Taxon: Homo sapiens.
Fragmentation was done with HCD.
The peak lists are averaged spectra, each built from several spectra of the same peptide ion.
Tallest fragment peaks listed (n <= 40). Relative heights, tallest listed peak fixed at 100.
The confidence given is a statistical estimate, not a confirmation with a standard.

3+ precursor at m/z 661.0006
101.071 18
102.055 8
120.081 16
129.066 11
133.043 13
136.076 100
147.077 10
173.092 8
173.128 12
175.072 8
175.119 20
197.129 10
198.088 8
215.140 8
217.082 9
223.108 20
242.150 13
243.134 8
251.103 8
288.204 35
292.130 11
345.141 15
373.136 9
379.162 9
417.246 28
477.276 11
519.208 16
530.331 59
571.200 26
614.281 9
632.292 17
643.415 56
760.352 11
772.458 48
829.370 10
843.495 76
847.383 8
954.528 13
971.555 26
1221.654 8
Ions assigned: {"175.119": "y1", "288.204": "y2", "417.246": "y3", "530.331": "y4", "643.415": "y5", "772.458": "y6", "843.495": "y7", "971.555": "y8", "1221.654": "y10", "175.072": "b2", "519.208": "b5", "632.292": "b6", "760.352": "b7", "847.383": "b8", "954.528": "y8-NH3", "477.276": "y8-H2O++", "373.136": "b4-H2O", "614.281": "b6-H2O", "829.370": "b8-H2O", "147.077": "a2", "215.140": "int EI-CO", "217.082": "int SE", "223.108": "int SY-CO", "242.150": "int QL", "243.134": "int EI", "251.103": "int SY", "292.130": "int YQ", "345.141": "int SEQ", "379.162": "int QSY", "101.071": "imm Q", "102.055": "imm E", "136.076": "imm Y"}
Best hit: SSSEQLQSYQAEIIELR (confident)
Calculated monoisotopic mass: 1979.9800 Da; Share of listed intensity explained: 87%; Bond coverage: 13 of 16; Stretches of unproven order: S3-Q5